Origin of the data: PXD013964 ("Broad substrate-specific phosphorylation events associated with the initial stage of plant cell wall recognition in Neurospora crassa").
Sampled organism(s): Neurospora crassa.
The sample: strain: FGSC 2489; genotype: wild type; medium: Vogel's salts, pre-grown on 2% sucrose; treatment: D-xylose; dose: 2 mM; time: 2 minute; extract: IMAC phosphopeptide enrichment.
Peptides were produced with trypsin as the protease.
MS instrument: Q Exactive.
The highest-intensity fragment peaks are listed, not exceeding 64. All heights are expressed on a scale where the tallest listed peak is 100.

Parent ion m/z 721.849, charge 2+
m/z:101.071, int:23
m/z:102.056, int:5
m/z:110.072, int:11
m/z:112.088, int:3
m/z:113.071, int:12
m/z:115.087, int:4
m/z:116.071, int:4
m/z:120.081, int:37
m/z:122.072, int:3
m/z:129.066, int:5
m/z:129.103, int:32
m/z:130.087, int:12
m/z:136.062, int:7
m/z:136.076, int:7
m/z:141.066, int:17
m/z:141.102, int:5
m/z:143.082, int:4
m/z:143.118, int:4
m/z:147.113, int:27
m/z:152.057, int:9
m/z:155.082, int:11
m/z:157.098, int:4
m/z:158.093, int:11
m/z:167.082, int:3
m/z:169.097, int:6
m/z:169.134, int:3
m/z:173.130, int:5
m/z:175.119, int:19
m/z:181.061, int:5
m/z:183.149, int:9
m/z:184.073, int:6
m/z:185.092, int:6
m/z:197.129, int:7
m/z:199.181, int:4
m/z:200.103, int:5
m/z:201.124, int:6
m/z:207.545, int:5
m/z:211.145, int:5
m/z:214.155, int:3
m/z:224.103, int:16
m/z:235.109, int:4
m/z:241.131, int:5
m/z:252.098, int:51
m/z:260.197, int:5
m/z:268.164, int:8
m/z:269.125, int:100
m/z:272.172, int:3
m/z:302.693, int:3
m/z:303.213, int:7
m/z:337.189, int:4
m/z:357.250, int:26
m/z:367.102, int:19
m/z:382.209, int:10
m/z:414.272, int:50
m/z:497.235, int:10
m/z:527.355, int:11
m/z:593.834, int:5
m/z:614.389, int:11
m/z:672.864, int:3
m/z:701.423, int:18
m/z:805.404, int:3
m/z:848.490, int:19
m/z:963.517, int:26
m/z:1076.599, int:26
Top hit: S[Phospho]AQLDFSSLGPLK
Assignment confidence: 99%
Next best: none found
Modified residues: phosphorylation on S1 | Theoretical neutral mass: 1441.6854 Da | Matched intensity: 68% | Cleavages seen: 10 of 12 | Protein: DUF7918 domain-containing protein (NCU04761, Q7S692) | Taxon: Neurospora crassa | Precursor neutral mass: 1441.683 Da
Ions assigned:
mz,ion
269.125,b3-H3PO4
414.272,y4
120.081,imm. F
129.103,y1-H2O
147.113,y1
357.250,y3
1076.599,y10
963.517,y9
101.071,imm. Q
848.490,y8
367.102,b3
701.423,y7
141.066,b2-H3PO4
130.087,y1-NH3
614.389,y6
155.082,internal-GP
527.355,y5
382.209,b4-H3PO4
497.235,b5-H3PO4
183.149,internal-PL-CO
268.164,internal-LGP
201.124,internal-SL
211.145,internal-PL
260.197,y2
200.103,internal-AQ
173.130,internal-SL-CO
593.834,y11-H2O²⁺
235.109,internal-FS
672.864,prec-H3PO4²⁺